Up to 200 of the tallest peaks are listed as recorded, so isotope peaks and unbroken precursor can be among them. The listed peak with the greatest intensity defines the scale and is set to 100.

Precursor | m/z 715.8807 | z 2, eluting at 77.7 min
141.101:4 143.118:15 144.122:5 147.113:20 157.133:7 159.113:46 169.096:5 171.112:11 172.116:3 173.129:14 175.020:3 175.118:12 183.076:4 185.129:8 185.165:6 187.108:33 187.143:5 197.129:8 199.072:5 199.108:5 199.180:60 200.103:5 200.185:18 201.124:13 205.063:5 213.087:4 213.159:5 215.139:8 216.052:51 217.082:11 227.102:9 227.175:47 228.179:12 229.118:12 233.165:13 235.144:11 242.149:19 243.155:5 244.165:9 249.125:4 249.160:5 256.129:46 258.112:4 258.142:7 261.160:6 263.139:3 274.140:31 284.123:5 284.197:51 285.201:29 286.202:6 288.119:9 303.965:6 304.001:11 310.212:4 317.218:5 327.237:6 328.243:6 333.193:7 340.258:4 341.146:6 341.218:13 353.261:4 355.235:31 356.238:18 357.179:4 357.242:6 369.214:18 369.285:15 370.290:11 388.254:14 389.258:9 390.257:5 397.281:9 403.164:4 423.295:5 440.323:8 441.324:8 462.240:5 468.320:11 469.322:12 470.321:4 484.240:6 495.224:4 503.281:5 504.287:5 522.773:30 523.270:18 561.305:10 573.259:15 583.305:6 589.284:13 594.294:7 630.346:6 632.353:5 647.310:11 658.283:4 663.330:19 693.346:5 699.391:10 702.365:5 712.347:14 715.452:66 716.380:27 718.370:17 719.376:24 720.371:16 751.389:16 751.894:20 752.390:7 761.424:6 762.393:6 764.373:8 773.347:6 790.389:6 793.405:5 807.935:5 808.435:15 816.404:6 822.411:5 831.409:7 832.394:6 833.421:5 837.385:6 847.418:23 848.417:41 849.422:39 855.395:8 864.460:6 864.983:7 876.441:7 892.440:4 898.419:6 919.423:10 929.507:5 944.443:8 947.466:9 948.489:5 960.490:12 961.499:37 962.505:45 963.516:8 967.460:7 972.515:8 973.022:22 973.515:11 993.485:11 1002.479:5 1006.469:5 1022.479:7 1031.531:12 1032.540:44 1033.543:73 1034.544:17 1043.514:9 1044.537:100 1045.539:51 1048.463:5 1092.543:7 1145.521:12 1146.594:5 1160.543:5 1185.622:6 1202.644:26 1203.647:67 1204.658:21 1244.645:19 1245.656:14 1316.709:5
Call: SVSLPADTVVEWK (very strong, 99%)
Calculated monoisotopic mass: 1429.7453 Da
Precursor mass error: +1.1 ppm
Intensity explained: 21%
Backbone bonds with an ion: 9 of 12
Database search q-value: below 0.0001
Source protein: Starch-binding domain-containing protein 1 (STBD1, E1BAJ4)
Protein positions: 286-298
Species: Bos taurus
Neutral mass: 1429.747 Da
Stretches of unproven order: S1-V2, P5-A6, T8-V9
Peak assignments:
147.113	y1
333.193	y2
462.240	y3
561.305	y4
761.424	y6
876.441	y7
1044.537	y9
522.773	y9(2+)
1244.645	y11
187.108	b2
274.140	b3
169.096	b2-H2O
256.129	b3-H2O
369.214	b4-H2O
159.113	a2
284.123	PAD internal
288.119	ADT internal
484.240	PADTV internal
523.270	y9(2+)+i
1045.539	y9+i
1245.656	y11+i
Likely also present: ILGLAIESQDAGIK, charge 2, m/z 714.41; its peaks: b2 227.175, b3 284.197, y3 317.218, y4 388.254, b4 397.281, b5 468.320, y5 503.281, y7 718.370, y8 847.418, y10 1031.531

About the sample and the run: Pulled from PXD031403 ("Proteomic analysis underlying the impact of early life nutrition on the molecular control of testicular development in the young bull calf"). Material from Bos taurus was analysed. Digested with trypsin. MS2 spectra: HCD, acquired on Q Exactive.